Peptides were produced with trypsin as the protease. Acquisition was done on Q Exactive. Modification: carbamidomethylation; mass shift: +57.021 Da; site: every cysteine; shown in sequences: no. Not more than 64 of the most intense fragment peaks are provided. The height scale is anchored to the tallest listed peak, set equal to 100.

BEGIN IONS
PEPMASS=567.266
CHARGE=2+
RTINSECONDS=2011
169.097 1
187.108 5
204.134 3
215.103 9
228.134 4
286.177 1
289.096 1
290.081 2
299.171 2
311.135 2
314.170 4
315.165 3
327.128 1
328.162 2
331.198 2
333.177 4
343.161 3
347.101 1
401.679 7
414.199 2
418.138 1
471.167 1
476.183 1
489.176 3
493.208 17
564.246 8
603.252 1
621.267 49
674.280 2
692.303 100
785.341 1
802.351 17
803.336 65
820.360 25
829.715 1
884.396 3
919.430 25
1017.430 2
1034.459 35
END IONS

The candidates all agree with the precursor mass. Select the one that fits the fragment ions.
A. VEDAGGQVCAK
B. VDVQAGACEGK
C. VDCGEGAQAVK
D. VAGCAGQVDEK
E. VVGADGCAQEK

Option B. Matches among the b and y ions: 1 for A, 12 for B, 3 for C, 2 for D and 2 for E.

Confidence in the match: 99%
Fragment annotation:
187.108 → a2
204.134 → y2
215.103 → b2
228.134 → internal VQ
286.177 → a3
289.096 → internal GAC
290.081 → internal CE
299.171 → internal VQA
311.135 → y6(2+)
314.170 → b3
315.165 → y3-H2O
328.162 → internal QAGA
333.177 → y3
343.161 → internal DVQ
347.101 → internal CEG
401.679 → y8-H2O(2+)
414.199 → internal DVQA
418.138 → internal GACE
476.183 → y4-NH3
493.208 → y4
564.246 → y5
603.252 → y6-H2O
621.267 → y6
692.303 → y7
802.351 → y8-H2O
803.336 → y8-NH3
820.360 → y8
919.430 → y9
1017.430 → y10-NH3
1034.459 → y10